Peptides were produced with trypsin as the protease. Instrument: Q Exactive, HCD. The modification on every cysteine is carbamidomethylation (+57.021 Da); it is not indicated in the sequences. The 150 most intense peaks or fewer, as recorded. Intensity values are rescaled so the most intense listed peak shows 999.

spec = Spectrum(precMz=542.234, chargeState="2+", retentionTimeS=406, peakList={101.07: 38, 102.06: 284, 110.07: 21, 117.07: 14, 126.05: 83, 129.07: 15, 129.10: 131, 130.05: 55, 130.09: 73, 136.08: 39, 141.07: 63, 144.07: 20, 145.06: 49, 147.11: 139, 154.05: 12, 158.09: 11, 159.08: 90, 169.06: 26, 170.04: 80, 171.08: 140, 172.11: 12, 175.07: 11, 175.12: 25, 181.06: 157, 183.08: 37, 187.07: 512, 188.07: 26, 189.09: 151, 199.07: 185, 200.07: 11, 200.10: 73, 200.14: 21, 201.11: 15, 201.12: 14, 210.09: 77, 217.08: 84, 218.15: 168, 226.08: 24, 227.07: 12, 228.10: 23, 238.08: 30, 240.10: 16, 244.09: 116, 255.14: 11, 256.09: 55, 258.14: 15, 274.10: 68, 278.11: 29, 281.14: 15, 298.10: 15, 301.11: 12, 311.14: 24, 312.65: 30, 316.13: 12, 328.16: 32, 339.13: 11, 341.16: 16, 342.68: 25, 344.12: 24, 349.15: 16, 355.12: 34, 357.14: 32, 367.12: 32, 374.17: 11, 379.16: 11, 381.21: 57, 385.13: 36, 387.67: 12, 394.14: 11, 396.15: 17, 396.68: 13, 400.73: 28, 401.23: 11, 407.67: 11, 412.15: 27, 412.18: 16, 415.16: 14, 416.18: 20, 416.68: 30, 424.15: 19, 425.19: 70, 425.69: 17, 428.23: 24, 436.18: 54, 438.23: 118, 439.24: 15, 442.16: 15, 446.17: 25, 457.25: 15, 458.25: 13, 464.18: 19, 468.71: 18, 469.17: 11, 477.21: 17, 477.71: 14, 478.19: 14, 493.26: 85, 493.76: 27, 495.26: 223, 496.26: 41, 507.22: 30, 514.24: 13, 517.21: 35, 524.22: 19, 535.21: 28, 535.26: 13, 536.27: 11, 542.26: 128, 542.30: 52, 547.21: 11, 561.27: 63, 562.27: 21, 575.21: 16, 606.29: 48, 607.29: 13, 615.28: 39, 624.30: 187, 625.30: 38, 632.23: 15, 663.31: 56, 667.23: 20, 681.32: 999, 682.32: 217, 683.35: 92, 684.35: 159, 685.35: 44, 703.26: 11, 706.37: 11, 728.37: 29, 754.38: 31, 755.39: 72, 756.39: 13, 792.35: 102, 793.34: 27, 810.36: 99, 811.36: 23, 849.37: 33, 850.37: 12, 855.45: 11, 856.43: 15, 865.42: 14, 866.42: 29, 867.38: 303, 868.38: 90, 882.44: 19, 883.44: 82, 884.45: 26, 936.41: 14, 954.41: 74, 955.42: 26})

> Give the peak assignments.
147.11 = y1 +K, 218.15 = y2 +A, 381.21 = y3 +Y, 438.23 = y4 +G, 495.26 = y5 +G, 624.30 = y6 +Q(+0.98), 312.65 = y6++, 681.32 = y7 +G, 341.16 = y7++, 810.36 = y8 +E, 867.38 = y9 +G, 954.41 = y10 +S, 217.08 = b2 +ES, 274.10 = b3 +G, 129.10 = y1-H2O, 130.09 = y1-NH3, 200.14 = y2-H2O, 201.12 = y2-NH3, 792.35 = y8-H2O, 396.68 = y8-H2O++, 849.37 = y9-H2O, 425.19 = y9-H2O++, 936.41 = y10-H2O, 468.71 = y10-H2O++, 199.07 = b2-H2O, 256.09 = b3-H2O, 385.13 = b4-H2O, 442.16 = b5-H2O, 102.06 = a1, 189.09 = a2, 117.07 = int(SG-CO), 145.06 = int(SG), 159.08 = int(GE-CO), 169.06 = int(GE-H2O), 187.07 = int(GE), 226.08 = int(GEG-H2O), 244.09 = int(GEG), 278.11 = int(GGY), 301.11 = int(GQ(+0.98)GG), 349.15 = int(GGYA), 136.08 = imm(Y), 188.07 = int(GE) isotope, 200.07 = b2-H2O isotope, 425.69 = y9-H2O++ isotope, 439.24 = y4 isotope, 496.26 = y5 isotope, 625.30 = y6 isotope, 682.32 = y7 isotope, 811.36 = y8 isotope, 850.37 = y9-H2O isotope, 868.38 = y9 isotope, 955.42 = y10 isotope

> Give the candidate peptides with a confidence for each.
ESGEGQ(+0.98)GGYAK (0.99)

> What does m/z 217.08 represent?
m/z 217.08 is identified as b2, representing the first 2 residues (ES), charge 1+.

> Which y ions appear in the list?
y1, y2, y3, y4, y5, y6, y7, y8, y9 and y10.

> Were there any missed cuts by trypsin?
Missed cleavages: none.